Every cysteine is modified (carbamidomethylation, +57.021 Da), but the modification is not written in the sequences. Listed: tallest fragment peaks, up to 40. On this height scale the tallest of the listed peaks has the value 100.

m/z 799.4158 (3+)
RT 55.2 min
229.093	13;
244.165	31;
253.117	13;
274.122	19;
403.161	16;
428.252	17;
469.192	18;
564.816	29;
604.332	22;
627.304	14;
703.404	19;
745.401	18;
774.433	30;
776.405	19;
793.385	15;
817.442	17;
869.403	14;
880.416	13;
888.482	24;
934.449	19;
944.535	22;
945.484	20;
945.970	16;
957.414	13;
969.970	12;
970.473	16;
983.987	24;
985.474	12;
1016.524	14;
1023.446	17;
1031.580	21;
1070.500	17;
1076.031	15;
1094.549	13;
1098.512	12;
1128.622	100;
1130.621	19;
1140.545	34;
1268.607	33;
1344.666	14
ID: NNTYPHAASLAQPSGLAVSQELK, probability 90%
Chemical formula: C104H166N30O35
Calculated monoisotopic mass: 2395.2132 Da
Precursor mass error: +5.2 ppm
Bond coverage: 9 of 22
Species: Nasonia vitripennis
Neutral mass: 2395.226 Da
Residues the ladder does not order: T3-A8, S9-A11, G15-L16, S19-K23
Identified fragments:
m/z 229.093: b_2
m/z 564.816: y_11^2+
m/z 604.332: y_5
m/z 703.404: y_6
m/z 774.433: y_7
m/z 869.403: b_8
m/z 944.535: y_9
m/z 1031.580: y_10
m/z 1128.622: y_11
m/z 1140.545: b_11
m/z 1268.607: b_12

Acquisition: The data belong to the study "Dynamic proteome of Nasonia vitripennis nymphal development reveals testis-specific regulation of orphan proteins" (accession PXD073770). The sample material stems from Nasonia vitripennis. Protein cleavage by trypsin. The mass spectrometer used for acquisition was Q Exactive HF.